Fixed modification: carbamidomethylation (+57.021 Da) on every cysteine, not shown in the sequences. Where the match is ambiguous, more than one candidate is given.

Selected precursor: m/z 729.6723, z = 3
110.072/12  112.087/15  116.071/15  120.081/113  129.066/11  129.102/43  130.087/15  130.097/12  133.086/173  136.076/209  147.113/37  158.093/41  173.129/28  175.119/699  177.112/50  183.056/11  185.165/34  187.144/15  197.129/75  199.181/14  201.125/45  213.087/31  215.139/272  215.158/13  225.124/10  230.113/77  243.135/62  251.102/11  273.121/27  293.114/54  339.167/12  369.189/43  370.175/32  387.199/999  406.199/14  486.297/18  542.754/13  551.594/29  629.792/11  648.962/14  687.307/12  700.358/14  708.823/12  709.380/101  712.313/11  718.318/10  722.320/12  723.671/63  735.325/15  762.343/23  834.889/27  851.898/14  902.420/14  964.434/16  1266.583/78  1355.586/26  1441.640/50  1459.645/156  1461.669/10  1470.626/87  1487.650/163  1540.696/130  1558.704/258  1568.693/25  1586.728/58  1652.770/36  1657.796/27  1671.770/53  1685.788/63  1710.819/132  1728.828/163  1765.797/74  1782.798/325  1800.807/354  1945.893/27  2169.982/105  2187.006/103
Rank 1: ELYELVQQAFNNVVDPDR + a calcium ion in place of two protons (+37.947 Da) (site open), 40%
Assignments: 112.087 (immonium R-17), 120.081 (immonium F), 136.076 (immonium Y), 158.093 (y1-17), 175.119 (y1), 213.087 (internal DP), 215.139 (a2), 225.124 (b2-18), 243.135 (b2), 273.121 (y2-17), 369.189 (y3-18), 370.175 (y3-17), 387.199 (y3), 406.199 (b3), 648.962 (y16^3+), 700.358 (y6), 723.671 (precursor-18^3+), 964.434 (y16-17^2+), 1355.586 (b11-18), 1470.626 (b12-17), 1487.650 (b12), 1568.693 (b13-18), 1586.728 (b13), 1657.796 (a14), 1685.788 (b14), 1782.798 (b15-18), 1800.807 (b15), 2187.006 (precursor)

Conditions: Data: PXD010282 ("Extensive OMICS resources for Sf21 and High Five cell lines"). The study's record names Spodoptera frugiperda and Trichoplusia ni. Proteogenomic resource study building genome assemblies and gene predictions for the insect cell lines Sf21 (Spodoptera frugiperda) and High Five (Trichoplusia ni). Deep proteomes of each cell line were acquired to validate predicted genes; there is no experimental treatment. The protease here was trypsin. Note that fragments of known charge are reported as if singly charged.